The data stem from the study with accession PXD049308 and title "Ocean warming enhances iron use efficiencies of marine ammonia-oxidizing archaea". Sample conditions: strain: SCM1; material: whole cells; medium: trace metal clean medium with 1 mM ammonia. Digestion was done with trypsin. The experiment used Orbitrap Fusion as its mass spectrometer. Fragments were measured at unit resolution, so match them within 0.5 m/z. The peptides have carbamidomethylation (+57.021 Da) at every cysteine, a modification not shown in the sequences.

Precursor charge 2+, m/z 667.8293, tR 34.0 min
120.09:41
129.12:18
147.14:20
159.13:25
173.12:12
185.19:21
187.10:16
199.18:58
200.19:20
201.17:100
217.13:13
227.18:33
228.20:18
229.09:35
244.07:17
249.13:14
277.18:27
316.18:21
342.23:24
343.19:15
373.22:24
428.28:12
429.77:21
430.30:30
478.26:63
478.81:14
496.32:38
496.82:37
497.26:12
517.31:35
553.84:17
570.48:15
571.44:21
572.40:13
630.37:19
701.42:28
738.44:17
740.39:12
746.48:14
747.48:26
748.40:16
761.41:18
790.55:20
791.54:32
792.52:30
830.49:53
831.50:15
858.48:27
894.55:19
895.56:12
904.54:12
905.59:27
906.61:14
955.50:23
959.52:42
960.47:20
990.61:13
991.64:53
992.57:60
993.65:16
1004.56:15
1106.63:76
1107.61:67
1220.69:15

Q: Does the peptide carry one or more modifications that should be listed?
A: No, none.

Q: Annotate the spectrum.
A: immonium F 120.09; y1-H2O 129.12; y1 147.14; a2 201.17; b2 229.09; y3 373.22; y4 430.30; y5 517.31; y10^2 553.84; y6 630.37; y7 701.42; y8 830.49; y8 iso1 831.50; b8 905.59; b8 iso1 906.61; y9 959.52; y9 iso1 960.47; y10 1106.63; y10 iso1 1107.61

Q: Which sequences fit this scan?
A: DIFEEALSGPEK [very high, 99%]